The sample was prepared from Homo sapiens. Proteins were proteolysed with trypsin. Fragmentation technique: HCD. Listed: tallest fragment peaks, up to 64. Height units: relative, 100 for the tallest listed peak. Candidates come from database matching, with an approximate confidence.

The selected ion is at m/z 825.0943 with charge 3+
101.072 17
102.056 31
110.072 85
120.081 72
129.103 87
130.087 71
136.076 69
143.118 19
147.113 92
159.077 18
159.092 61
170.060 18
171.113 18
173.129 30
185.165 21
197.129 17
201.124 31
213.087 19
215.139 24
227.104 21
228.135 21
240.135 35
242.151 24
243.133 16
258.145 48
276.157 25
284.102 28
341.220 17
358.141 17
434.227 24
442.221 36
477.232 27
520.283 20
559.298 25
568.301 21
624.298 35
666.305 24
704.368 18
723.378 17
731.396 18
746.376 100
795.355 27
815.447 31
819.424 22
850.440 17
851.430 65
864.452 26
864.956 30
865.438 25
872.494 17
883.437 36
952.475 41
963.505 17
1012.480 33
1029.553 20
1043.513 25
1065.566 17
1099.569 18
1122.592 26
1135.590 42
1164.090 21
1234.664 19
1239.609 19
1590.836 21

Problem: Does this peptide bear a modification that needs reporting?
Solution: No.

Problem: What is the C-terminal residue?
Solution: It is lysine (K).

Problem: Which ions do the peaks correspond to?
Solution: 102.056 = imm. E, 110.072 = imm. H, 120.081 = imm. F, 129.103 = y1-H2O, 130.087 = y1-NH3, 143.118 = internal AV-CO, 147.113 = y1, 159.077 = internal SA, 171.113 = internal AV, 173.129 = internal SL-CO, 197.129 = internal LT-H2O, 201.124 = internal SL, 215.139 = internal LT, 227.104 = internal PE, 228.135 = internal NL, 240.135 = b3-H2O, 243.133 = internal LE, 258.145 = b3, 276.157 = y2, 442.221 = y7^2, 520.283 = y4, 559.298 = b11-H2O^2, 568.301 = b11^2, 731.396 = b14^2, 746.376 = y6, 819.424 = parent-NH3^3, 864.452 = b16^2, 864.956 = b16^2 isotope, 883.437 = y7, 963.505 = b9, 1012.480 = y8, 1099.569 = b20^2, 1135.590 = b11, 1164.090 = b21^2, 1234.664 = b12, 1239.609 = y10, 1590.836 = b15

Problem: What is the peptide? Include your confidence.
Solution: GSLSAMRFLTAVNLEHPEMLEK (firm)

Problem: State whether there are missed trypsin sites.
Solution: 1 (after R7).

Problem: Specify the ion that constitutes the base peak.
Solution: The m/z 746.376 peak is y6, meaning the last 6 residues (PEMLEK), charge 1+.

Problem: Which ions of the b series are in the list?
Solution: b3, b9, b11, b12, b14, b15, b16, b20 and b21.